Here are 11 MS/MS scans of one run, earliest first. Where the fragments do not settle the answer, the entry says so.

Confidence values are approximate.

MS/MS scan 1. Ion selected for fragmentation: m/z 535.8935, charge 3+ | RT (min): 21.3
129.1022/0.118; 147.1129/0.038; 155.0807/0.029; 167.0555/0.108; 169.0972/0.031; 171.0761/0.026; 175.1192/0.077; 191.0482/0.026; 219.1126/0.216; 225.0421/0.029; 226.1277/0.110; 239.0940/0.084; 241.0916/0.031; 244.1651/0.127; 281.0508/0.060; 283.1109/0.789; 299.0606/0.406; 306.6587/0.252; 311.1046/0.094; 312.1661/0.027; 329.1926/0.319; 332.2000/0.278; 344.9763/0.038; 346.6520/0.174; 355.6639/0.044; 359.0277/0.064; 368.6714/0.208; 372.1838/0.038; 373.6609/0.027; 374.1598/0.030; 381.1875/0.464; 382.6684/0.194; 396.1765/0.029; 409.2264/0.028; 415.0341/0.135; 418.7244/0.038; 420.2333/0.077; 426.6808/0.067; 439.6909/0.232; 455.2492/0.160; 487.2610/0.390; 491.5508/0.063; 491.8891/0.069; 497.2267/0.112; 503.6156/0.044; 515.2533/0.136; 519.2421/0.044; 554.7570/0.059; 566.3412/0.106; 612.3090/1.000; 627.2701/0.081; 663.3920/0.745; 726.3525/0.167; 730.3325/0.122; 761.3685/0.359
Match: S[Phospho]TTQASSHNPGEPGR
Probability correct: 55%
Other possibilities: ST[Phospho]TQASSHNPGEPGR 30%; STT[Phospho]QASSHNPGEPGR 15%
The site of the modification is ambiguous.
Labelled peaks, assuming the first:
* 171.0761 = b(2)-H3PO4
* 175.1192 = y(1)
* 306.6587 = y(6)²⁺
* 312.1661 = y(3)-NH3
* 329.1926 = y(3)
* 497.2267 = b(10)-H3PO4²⁺
* 515.2533 = y(5)
* 519.2421 = y(10)²⁺
* 554.7570 = y(11)²⁺
* 612.3090 = y(6)
* 726.3525 = y(7)

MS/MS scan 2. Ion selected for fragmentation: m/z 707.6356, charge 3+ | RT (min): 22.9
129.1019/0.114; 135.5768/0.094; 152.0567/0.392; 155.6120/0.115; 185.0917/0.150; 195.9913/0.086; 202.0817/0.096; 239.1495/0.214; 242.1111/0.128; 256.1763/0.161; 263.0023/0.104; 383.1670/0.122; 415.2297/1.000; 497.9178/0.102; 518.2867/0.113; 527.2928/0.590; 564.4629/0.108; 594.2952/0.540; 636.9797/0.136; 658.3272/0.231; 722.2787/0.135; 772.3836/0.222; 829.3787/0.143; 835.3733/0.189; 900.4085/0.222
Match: VRPS[Phospho]SDLNNSTGQS[Phospho]PHHK
Probability correct: 50%
Other possibilities: VRPSS[Phospho]DLNNSTGQS[Phospho]PHHK 35%
The site of the modification is ambiguous.
Labelled peaks, assuming the first:
* 129.1019 = y(1)-H2O
* 239.1495 = b(2)-NH3
* 256.1763 = b(2)
* 518.2867 = y(4)
* 722.2787 = b(6)
* 772.3836 = y(7)-H3PO4
* 835.3733 = b(7)

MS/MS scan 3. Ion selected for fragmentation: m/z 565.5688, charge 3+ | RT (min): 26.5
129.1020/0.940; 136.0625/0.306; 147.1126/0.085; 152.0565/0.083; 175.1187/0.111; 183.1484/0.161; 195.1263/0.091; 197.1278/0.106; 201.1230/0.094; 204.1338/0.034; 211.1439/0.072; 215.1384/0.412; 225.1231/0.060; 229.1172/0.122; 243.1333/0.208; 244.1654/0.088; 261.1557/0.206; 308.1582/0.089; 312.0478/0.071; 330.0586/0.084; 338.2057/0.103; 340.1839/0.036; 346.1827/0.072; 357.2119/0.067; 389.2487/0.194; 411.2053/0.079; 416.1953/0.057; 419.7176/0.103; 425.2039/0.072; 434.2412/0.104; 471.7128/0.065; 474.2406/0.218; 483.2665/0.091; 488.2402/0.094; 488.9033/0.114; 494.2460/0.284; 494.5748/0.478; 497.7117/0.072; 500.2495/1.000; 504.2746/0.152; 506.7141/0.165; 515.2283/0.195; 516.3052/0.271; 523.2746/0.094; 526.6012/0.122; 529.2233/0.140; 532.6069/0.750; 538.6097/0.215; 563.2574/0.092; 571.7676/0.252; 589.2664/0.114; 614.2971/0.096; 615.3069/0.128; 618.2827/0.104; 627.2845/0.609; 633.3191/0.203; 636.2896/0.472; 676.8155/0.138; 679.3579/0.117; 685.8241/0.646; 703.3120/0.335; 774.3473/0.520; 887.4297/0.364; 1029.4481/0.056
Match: KVELS[Phospho]ES[Phospho]EEDKGGK
Probability correct: 90%
Labelled peaks:
* 129.1020 = y(1)-H2O
* 147.1126 = y(1)
* 195.1263 = y(4)²⁺
* 204.1338 = y(2)
* 211.1439 = b(2)-NH3
* 261.1557 = y(3)
* 308.1582 = y(6)-H2O²⁺
* 340.1839 = b(3)-NH3
* 357.2119 = b(3)
* 389.2487 = y(4)
* 416.1953 = y(8)-H3PO4²⁺
* 504.2746 = y(5)
* 615.3069 = y(6)-H2O
* 633.3191 = y(6)

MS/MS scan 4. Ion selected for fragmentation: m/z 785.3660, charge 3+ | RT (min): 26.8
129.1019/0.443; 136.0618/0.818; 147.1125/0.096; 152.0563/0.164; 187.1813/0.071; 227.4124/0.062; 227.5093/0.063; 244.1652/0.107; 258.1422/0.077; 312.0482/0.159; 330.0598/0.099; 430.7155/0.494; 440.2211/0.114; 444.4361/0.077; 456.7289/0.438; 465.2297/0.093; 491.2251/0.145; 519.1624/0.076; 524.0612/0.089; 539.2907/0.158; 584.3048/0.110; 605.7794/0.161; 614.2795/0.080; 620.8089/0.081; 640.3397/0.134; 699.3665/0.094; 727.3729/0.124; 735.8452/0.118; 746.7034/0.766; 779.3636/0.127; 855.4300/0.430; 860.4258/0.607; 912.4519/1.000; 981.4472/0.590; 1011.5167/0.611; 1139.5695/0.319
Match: RGPEVTSQGVQTSS[Phospho]PAC[Carbamidomethyl]KQEK
Probability correct: 85%
Other possibilities: RGPEVTSQGVQTS[Phospho]SPAC[Carbamidomethyl]KQEK 10%
The site of the modification is ambiguous.
Labelled peaks, assuming the first:
* 129.1019 = y(1)-H2O
* 147.1125 = y(1)
* 258.1422 = y(2)-H2O
* 430.7155 = y(7)²⁺
* 440.2211 = b(4)
* 456.7289 = b(9)²⁺
* 465.2297 = y(8)-H3PO4²⁺
* 539.2907 = b(5)
* 620.8089 = b(12)²⁺
* 640.3397 = b(6)
* 727.3729 = b(7)
* 779.3636 = parent-H2O³⁺
* 855.4300 = b(8)
* 860.4258 = y(7)
* 912.4519 = b(9)
* 1011.5167 = b(10)
* 1139.5695 = b(11)

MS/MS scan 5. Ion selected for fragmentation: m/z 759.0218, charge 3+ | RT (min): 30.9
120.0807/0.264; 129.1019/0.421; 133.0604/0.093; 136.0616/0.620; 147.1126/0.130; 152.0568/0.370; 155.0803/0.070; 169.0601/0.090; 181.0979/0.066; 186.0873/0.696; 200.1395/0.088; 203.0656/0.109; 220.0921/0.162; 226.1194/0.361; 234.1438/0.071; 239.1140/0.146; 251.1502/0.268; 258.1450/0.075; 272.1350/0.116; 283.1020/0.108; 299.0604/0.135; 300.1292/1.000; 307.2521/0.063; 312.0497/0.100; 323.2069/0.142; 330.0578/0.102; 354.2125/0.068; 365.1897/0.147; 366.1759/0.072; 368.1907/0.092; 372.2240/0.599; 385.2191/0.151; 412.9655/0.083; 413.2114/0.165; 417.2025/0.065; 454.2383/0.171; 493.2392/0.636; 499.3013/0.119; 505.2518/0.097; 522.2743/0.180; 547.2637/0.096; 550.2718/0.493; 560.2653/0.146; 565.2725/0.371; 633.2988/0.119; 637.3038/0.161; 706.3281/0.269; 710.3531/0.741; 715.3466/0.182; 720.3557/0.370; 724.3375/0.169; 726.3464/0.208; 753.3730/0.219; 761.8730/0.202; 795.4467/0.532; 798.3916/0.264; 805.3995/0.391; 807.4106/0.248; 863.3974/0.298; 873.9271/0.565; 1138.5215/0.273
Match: ANNIHSSPSFTHLDKSS[Phospho]PQK
Probability correct: 65%
Other possibilities: ANNIHSSPSFTHLDKS[Phospho]SPQK 20%
The site of the modification is ambiguous.
Labelled peaks, assuming the first:
* 120.0807 = immonium F
* 129.1019 = y(1)-H2O
* 147.1126 = y(1)
* 169.0601 = b(2)-NH3
* 186.0873 = b(2)
* 258.1450 = y(2)-NH3
* 272.1350 = a(3)
* 283.1020 = b(3)-NH3
* 300.1292 = b(3)
* 354.2125 = y(3)-H2O
* 365.1897 = internal-NIH
* 366.1759 = internal-HLD
* 372.2240 = y(3)
* 385.2191 = a(4)
* 413.2114 = b(4)
* 522.2743 = a(5)
* 550.2718 = b(5)
* 560.2653 = y(9)²⁺
* 637.3038 = b(6)
* 706.3281 = b(7)-H2O
* 724.3375 = b(7)
* 863.3974 = y(15)²⁺
* 1138.5215 = b(11)-H2O

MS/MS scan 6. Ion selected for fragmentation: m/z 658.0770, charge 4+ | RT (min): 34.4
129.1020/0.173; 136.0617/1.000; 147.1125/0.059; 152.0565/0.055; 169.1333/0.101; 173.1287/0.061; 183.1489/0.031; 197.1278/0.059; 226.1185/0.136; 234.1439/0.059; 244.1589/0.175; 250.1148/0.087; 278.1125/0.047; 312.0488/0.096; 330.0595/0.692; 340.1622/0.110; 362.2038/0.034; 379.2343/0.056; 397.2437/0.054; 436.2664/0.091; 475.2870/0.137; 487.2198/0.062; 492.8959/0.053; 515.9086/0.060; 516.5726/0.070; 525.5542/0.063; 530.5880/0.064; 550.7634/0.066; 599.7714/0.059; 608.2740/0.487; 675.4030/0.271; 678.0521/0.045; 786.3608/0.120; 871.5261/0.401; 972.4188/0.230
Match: IPQNPS[Phospho]PHTHQQQNAPVTVIQSK
Probability correct: 80%
Other possibilities: IPQNPSPHT[Phospho]HQQQNAPVTVIQSK 10%
The site of the modification is ambiguous.
Labelled peaks, assuming the first:
* 129.1020 = y(1)-H2O
* 147.1125 = y(1)
* 183.1489 = a(2)
* 234.1439 = y(2)
* 340.1622 = internal-PQN
* 362.2038 = y(3)
* 397.2437 = internal-PVTV
* 436.2664 = y(8)²⁺
* 475.2870 = y(4)
* 675.4030 = y(6)
* 871.5261 = y(8)

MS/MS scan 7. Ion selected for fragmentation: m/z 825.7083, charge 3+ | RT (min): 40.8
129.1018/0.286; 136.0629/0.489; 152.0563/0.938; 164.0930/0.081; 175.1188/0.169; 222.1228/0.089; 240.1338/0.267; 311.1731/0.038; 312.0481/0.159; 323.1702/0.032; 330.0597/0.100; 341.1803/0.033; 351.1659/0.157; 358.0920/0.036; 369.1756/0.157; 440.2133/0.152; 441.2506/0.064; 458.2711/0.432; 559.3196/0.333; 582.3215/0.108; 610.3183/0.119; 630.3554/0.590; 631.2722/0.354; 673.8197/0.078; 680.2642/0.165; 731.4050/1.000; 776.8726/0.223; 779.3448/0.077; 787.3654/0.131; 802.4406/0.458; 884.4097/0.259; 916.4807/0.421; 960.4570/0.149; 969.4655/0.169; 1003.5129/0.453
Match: [Gln->pyro-Glu]-QKEAGLSQS[Phospho]HDDLSNATATPSVR
Probability correct: 85%
Other possibilities: [Gln->pyro-Glu]-QKEAGLS[Phospho]QSHDDLSNATATPSVR 15%
The site of the modification is ambiguous.
Labelled peaks, assuming the first:
* 175.1188 = y(1)
* 222.1228 = b(2)-H2O
* 240.1338 = b(2)
* 341.1803 = a(3)
* 351.1659 = b(3)-H2O
* 369.1756 = b(3)
* 440.2133 = b(4)
* 458.2711 = y(4)
* 559.3196 = y(5)
* 582.3215 = a(6)
* 610.3183 = b(6)
* 630.3554 = y(6)
* 631.2722 = b(12)-H3PO4²⁺
* 680.2642 = b(12)²⁺
* 731.4050 = y(7)
* 776.8726 = y(15)-H3PO4²⁺
* 802.4406 = y(8)
* 884.4097 = y(17)-H3PO4²⁺
* 916.4807 = y(9)
* 969.4655 = y(19)-H3PO4²⁺
* 1003.5129 = y(10)

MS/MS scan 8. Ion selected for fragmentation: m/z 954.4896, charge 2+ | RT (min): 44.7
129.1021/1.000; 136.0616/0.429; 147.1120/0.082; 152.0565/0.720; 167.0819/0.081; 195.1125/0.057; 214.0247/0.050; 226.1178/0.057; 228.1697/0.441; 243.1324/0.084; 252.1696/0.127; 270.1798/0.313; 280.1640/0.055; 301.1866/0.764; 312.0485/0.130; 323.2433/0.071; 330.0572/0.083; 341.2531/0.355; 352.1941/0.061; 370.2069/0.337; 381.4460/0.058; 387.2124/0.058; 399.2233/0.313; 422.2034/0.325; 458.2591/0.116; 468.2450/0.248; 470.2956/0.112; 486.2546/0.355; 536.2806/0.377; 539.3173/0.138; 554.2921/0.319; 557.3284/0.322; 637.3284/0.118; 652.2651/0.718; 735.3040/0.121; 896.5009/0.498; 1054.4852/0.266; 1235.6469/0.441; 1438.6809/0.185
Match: VKLESPTVSTLTPSS[Phospho]PGK
Probability correct: 95%
Labelled peaks:
* 129.1021 = y(1)-H2O
* 147.1120 = y(1)
* 228.1697 = b(2)
* 243.1324 = internal-LE
* 301.1866 = y(3)
* 323.2433 = b(3)-H2O
* 341.2531 = b(3)
* 370.2069 = y(4)-H3PO4
* 399.2233 = internal-LTPS
* 458.2591 = internal-KLES
* 470.2956 = b(4)
* 486.2546 = internal-PTVST
* 539.3173 = b(5)-H2O
* 554.2921 = y(6)-H3PO4
* 557.3284 = b(5)
* 652.2651 = y(6)
* 735.3040 = y(7)-H2O
* 1054.4852 = y(10)
* 1438.6809 = y(14)

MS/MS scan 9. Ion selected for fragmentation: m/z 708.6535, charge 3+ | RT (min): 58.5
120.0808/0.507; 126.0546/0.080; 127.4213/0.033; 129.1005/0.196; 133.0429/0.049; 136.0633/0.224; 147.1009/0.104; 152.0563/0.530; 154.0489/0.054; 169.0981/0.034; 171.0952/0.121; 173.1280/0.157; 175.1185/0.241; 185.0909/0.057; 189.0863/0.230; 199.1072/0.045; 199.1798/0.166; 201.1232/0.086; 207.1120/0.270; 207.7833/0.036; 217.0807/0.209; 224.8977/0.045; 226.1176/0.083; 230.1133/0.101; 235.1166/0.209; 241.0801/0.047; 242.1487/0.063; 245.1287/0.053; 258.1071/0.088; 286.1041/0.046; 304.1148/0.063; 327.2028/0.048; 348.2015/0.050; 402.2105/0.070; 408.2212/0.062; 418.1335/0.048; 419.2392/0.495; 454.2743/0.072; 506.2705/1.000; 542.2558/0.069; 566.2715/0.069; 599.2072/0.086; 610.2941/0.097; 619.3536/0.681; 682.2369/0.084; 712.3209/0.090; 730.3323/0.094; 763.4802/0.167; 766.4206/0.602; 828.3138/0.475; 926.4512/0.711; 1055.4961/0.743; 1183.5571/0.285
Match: KSS[Phospho]SETQIQEC[Carbamidomethyl]FLSPFR
Probability correct: 35%
Other possibilities: KS[Phospho]SSETQIQEC[Carbamidomethyl]FLSPFR 35%; KSSS[Phospho]ETQIQEC[Carbamidomethyl]FLSPFR 25%
The site of the modification is ambiguous.
Labelled peaks, assuming the first:
* 120.0808 = immonium F
* 133.0429 = immonium C(cam)
* 173.1280 = internal-LS-CO
* 175.1185 = y(1)
* 185.0909 = internal-SP
* 189.0863 = internal-SE-CO
* 199.1072 = b(2)-NH3
* 201.1232 = internal-LS
* 217.0807 = internal-SE
* 230.1133 = internal-TQ
* 242.1487 = internal-QI
* 245.1287 = y(4)-NH3²⁺
* 258.1071 = internal-QE
* 402.2105 = y(3)-NH3
* 419.2392 = y(3)
* 506.2705 = y(4)
* 599.2072 = b(5)
* 619.3536 = y(5)
* 682.2369 = b(6)-H2O
* 730.3323 = b(7)-H3PO4
* 766.4206 = y(6)
* 828.3138 = b(7)
* 926.4512 = y(7)
* 1055.4961 = y(8)
* 1183.5571 = y(9)

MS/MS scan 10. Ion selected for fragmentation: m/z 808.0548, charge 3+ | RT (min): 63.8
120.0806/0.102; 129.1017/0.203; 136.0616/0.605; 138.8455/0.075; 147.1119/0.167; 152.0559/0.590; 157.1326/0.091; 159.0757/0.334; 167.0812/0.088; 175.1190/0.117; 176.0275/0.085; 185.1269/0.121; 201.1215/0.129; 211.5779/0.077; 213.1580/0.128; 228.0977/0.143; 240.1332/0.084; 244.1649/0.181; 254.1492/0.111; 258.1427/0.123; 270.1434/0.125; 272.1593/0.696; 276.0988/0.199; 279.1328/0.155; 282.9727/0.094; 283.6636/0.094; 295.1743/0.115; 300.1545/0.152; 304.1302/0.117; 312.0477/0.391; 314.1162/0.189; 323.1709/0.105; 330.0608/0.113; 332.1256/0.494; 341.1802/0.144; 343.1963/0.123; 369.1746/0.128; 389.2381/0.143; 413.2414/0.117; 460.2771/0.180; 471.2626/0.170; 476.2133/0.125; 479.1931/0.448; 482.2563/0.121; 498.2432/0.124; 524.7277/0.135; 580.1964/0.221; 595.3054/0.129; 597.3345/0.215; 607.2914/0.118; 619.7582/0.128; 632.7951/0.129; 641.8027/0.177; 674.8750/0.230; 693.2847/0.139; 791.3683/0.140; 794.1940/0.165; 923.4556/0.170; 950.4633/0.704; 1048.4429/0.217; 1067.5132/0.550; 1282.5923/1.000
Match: TGIASSILDAISQGSES[Phospho]QHALEK
Probability correct: 60%
Other possibilities: TGIASSILDAISQGS[Phospho]ESQHALEK 35%
The site of the modification is ambiguous.
Labelled peaks, assuming the first:
* 129.1017 = y(1)-H2O
* 147.1119 = y(1)
* 159.0757 = b(2)
* 244.1649 = a(3)
* 254.1492 = b(3)-H2O
* 258.1427 = y(2)-H2O
* 272.1593 = b(3)
* 300.1545 = internal-LDA
* 343.1963 = b(4)
* 389.2381 = y(3)
* 460.2771 = y(4)
* 597.3345 = y(5)
* 641.8027 = y(12)-H3PO4²⁺
* 791.3683 = y(15)-H3PO4²⁺
* 923.4556 = y(8)-H3PO4
* 1067.5132 = y(10)-H3PO4
* 1282.5923 = y(12)-H3PO4

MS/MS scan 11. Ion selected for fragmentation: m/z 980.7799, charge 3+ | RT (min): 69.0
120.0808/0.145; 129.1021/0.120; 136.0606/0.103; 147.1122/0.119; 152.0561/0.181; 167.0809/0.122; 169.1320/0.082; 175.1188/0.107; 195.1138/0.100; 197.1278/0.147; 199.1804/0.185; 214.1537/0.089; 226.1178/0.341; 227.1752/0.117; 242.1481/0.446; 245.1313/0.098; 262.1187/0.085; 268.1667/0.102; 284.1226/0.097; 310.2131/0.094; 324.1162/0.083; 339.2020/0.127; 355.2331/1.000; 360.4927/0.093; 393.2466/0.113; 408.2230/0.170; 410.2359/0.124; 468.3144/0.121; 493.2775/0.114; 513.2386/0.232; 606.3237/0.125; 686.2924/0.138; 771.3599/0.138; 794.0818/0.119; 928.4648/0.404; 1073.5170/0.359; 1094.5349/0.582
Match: ILQLMPQLS[Phospho]PTPSMMPS[Phospho]PNSHAAGFK
Probability correct: 45%
Other possibilities: ILQLMPQLSPT[Phospho]PSMMPS[Phospho]PNSHAAGFK 30%; ILQLMPQLSPTPS[Phospho]MMPS[Phospho]PNSHAAGFK 15%
The site of the modification is ambiguous.
Labelled peaks, assuming the first:
* 120.0808 = immonium F
* 129.1021 = y(1)-H2O
* 147.1122 = y(1)
* 199.1804 = a(2)
* 214.1537 = internal-LQ-CO
* 226.1178 = internal-PQ
* 227.1752 = b(2)
* 242.1481 = internal-LQ
* 245.1313 = internal-LM
* 339.2020 = internal-PQL
* 355.2331 = b(3)
* 468.3144 = b(4)
* 493.2775 = y(5)
* 928.4648 = y(9)
* 1094.5349 = y(11)-H3PO4

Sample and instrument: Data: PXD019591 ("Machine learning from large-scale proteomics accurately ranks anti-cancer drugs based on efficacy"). The specimen is from Homo sapiens. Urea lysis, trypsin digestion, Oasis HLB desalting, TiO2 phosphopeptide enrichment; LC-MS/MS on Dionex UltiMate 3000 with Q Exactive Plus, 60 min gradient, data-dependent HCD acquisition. Recorded for this sample: material: cancer cell line. Enzyme used for proteolysis: trypsin. Data acquired on Q Exactive Plus.